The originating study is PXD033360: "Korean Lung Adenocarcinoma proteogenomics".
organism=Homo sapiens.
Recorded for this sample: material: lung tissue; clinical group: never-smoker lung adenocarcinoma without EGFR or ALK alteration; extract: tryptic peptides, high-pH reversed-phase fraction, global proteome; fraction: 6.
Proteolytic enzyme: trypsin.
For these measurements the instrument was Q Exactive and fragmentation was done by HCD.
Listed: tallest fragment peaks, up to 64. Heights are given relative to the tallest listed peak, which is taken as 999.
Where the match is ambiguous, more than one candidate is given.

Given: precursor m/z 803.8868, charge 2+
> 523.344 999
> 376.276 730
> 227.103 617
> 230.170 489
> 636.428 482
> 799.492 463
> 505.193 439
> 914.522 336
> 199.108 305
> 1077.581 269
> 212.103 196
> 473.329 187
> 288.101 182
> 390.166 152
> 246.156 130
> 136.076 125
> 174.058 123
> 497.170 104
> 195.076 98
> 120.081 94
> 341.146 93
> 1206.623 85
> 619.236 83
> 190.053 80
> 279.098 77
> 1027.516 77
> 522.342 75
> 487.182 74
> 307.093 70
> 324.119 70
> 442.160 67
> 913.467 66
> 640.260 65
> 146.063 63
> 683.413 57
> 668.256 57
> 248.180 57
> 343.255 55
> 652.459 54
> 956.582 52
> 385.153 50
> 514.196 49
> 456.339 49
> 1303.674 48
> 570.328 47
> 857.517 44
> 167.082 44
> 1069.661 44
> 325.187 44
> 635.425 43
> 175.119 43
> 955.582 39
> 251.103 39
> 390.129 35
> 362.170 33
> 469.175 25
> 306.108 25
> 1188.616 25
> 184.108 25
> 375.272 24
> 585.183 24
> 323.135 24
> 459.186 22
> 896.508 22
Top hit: (+42.01)-M(+15.99)NPEYDYLFK(+229.16)
Certainty: strong, 95%
Molecular formula: C72[13C]4H108N13[15N]O22S | Monoisotopic mass: 1605.7588 Da | Precursor mass error: +0.2 ppm | Explained intensity: 72% | Backbone bonds with an ion: 9 of 9 | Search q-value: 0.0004 | Order taken from the database: none
Peak labels: y2+ (523.344), y1+ (376.276), int PE (227.103), cleaved tag (230.170), y3+ (636.428), y4+ (799.492), int PEYD (505.193), y5+ (914.522), int PE-CO (199.108), y6+ (1077.581), int NP (212.103), int PEY (390.166), imm Y (136.076), imm F (120.081), int NPE (341.146), y7+ (1206.623), b1+ (190.053), int YD (279.098), int YDY (442.160), int PEYDY (668.256), y8+ (1303.674), int YD-CO (251.103), y7-H2O+ (1188.616), int NP-CO (184.108), int NPE-H2O (323.135), y5-H2O+ (896.508)